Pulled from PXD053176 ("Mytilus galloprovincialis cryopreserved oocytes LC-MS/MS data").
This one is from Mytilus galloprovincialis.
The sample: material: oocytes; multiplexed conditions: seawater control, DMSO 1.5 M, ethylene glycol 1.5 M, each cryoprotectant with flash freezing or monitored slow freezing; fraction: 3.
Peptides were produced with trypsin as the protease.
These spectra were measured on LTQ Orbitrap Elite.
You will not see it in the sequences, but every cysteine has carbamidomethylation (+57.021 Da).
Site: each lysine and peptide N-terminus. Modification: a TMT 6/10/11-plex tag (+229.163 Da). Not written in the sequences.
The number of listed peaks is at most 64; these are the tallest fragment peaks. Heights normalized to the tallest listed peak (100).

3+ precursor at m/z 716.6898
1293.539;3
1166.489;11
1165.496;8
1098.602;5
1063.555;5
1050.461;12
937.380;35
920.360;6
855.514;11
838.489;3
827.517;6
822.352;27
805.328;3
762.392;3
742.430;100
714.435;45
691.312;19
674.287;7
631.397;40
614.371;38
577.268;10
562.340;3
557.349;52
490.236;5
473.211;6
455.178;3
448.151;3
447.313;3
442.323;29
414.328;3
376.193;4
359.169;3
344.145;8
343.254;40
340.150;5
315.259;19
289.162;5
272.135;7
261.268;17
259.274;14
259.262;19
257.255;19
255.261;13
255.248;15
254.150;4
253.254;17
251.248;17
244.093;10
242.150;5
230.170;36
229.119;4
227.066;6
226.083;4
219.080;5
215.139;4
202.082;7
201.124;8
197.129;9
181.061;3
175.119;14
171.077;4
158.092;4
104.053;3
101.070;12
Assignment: IVN[Deamidated]GQLQDIDMNSNSNR - high, 99%
Modified residues: deamidation on N3 | Molecular formula: C84[13C]4H147N26[15N]O33S | Precursor error: -0.2 ppm | Explained intensity: 73% | Protein: Hemicentin (MGAL_10B047027, A0A8B6FU41) | Position in protein: 573-589 | Protein's organism: Mytilus galloprovincialis | Neutral mass: 2147.048 Da
Ions assigned: y1 = 175.119 | y2 = 289.162 | y3 = 376.193 | y4 = 490.236 | y5 = 577.268 | y6 = 691.312 | y7 = 822.352 | y8 = 937.380 | y9 = 1050.461 | y10 = 1165.496 | y11 = 1293.539 | b1 = 343.254 | b2 = 442.323 | b3 = 557.349 | b4 = 614.371 | b5 = 742.430 | b6 = 855.514 | b8 = 1098.602 | y1-NH3 = 158.092 | y2-NH3 = 272.135 | y3-NH3 = 359.169 | y4-NH3 = 473.211 | y6-NH3 = 674.287 | y7-NH3 = 805.328 | y8-NH3 = 920.360 | b6-NH3 = 838.489 | a1 = 315.259 | a2 = 414.328 | a5 = 714.435 | a6 = 827.517 | internal DI-CO = 201.124 | internal NS = 202.082 | internal DI = 229.119 | internal QL = 242.150 | internal QD = 244.093 | internal DID = 344.145 | internal DMNS = 448.151 | immonium Q = 101.070 | immonium M = 104.053 | tag ion = 230.170 | y10 13C = 1166.489